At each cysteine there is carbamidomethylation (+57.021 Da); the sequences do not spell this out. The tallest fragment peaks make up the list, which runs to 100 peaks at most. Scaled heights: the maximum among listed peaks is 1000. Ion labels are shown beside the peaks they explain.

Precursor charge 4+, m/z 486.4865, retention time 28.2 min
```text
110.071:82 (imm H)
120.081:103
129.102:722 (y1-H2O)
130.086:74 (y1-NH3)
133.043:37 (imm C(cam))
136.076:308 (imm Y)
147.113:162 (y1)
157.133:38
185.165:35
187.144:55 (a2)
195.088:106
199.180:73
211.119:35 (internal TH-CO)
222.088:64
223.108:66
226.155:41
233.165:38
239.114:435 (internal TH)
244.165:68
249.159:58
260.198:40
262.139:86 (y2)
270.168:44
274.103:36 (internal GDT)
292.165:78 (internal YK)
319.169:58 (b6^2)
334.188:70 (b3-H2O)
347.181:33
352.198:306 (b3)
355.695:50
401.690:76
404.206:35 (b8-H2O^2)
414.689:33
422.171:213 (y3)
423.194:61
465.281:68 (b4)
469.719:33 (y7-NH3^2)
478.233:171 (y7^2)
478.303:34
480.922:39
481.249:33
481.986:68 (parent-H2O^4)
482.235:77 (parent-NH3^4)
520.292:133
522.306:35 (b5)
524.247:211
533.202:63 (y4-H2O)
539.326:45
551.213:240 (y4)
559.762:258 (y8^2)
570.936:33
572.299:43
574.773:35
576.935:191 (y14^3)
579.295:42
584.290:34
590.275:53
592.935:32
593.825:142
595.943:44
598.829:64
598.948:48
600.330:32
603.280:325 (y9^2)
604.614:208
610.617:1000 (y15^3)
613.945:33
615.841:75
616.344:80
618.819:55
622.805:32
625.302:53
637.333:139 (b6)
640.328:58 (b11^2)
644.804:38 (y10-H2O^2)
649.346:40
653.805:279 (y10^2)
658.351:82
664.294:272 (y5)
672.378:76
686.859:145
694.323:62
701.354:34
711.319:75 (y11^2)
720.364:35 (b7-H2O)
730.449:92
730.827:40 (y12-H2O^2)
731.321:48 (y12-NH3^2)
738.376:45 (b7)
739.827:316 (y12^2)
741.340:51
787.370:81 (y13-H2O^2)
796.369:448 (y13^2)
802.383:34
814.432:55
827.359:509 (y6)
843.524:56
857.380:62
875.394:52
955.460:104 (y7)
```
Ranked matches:
* ITHIGDTSYKYLECDK (prob. 99%)
Modified residues: only the fixed ones
Precursor error: +1.4 ppm
Bond coverage: 15 of 15
Order not shown by the fragments: none

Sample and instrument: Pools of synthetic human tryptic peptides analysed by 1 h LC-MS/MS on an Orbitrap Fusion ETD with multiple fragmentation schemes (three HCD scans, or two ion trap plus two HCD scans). Conditions of this sample: run type: standard. Fragmentation method: HCD. No biological sample was used; the peptides were synthesised.